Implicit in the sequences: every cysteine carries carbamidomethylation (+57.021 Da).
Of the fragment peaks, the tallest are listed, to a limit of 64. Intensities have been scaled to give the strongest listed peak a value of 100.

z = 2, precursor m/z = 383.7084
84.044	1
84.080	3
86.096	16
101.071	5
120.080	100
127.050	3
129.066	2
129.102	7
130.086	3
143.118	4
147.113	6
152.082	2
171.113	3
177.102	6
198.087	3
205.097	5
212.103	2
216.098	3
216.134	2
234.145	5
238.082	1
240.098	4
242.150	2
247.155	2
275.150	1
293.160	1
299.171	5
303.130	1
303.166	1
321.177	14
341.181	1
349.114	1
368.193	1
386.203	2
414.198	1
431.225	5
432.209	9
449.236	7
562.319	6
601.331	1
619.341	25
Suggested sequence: FGIQSSK (prob. 99%)
Mods: none
Mass error: +0.2 ppm
Explained intensity: 91%
Bonds covered: 6 of 6
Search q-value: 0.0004
Stretches of unproven order: none
Marked peaks: 84.04 (imm Q-NH3) | 84.08 (imm K-NH3) | 86.10 (imm L/I) | 101.07 (imm Q) | 120.08 (imm F) | 129.10 (y1-H2O) | 130.09 (y1-NH3) | 143.12 (internal GI-CO) | 147.11 (y1) | 171.11 (internal GI) | 177.10 (a2) | 198.09 (internal QS-H2O) | 205.10 (b2) | 216.10 (internal QS) | 216.13 (y2-H2O) | 234.15 (y2) | 242.15 (internal IQ) | 299.17 (internal GIQ) | 303.13 (internal QSS) | 303.17 (y3-H2O) | 321.18 (y3) | 386.20 (internal GIQS) | 431.23 (y4-H2O) | 432.21 (y4-NH3) | 449.24 (y4) | 562.32 (y5) | 601.33 (y6-H2O) | 619.34 (y6)

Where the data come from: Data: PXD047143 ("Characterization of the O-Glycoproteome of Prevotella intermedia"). Material from Prevotella intermedia ATCC 25611 = DSM 20706 was analysed. Sample conditions: strain: ATCC 25611. The peptides come from proteins digested with trypsin. The instrument used was Orbitrap Fusion Lumos.